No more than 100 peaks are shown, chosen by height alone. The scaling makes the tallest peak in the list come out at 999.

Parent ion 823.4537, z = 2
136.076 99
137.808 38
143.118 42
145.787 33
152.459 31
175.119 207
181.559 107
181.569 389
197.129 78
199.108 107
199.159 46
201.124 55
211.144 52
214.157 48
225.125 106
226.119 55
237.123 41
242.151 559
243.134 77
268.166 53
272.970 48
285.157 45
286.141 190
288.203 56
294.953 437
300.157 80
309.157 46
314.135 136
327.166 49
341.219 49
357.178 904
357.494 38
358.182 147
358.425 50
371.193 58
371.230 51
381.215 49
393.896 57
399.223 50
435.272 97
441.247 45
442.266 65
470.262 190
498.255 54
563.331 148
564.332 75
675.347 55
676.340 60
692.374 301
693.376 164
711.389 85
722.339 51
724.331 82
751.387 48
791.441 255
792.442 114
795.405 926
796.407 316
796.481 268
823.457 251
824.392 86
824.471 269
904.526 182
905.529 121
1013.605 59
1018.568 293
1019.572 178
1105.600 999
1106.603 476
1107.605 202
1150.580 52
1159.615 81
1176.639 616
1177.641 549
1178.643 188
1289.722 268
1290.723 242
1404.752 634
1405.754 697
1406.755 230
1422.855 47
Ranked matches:
1. AK(ac)DLASNLVEQFLR (0.99)
Mods: acetylation on K2; Elemental formula: C73H120N20O23; Calculated mass: 1644.8835 Da; Error: +5.7 ppm; Matched intensity: 66%; Bonds covered: 12 of 13; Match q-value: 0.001; Protein: Importin beta SMX1 (SXM1, Q04175); Measured neutral mass: 1644.893 Da; Specificity: one end was not made by the enzyme; Order taken from the database: A1-K2
Peaks accounted for:
imm(K(ac)) 143.118
y1+ 175.119
a2+ 214.157
b2-NH3+ 225.125
b2+ 242.151
internal K(ac)D 286.141
y2+ 288.203
internal DLA 300.157
b3+ 357.178
b3+ isotope 358.182
internal K(ac)DL 399.223
y3+ 435.272
a4+ 442.266
b4+ 470.262
y4+ 563.331
y4+ isotope 564.332
y5-NH3+ 675.347
y5+ 692.374
y5+ isotope 693.376
y6+ 791.441
y6+ isotope 792.442
y7+ 904.526
y7+ isotope 905.529
y8+ 1018.568
y8+ isotope 1019.572
y9+ 1105.600
y9+ isotope 1106.603
y9+ 2nd isotope 1107.605
y10-NH3+ 1159.615
y10+ 1176.639
y10+ isotope 1177.641
y10+ 2nd isotope 1178.643
y11+ 1289.722
y11+ isotope 1290.723
y12+ 1404.752
y12+ isotope 1405.754
y12+ 2nd isotope 1406.755

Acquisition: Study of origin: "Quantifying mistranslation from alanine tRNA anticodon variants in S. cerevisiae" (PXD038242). This one is from Saccharomyces cerevisiae. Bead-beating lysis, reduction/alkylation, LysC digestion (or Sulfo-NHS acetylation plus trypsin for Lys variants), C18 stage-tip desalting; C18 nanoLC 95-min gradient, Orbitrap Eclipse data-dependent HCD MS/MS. The sample: material: cells; medium: medium lacking leucine and uracil. The protease here was trypsin. Spectra from Orbitrap Eclipse, fragmentation method HCD.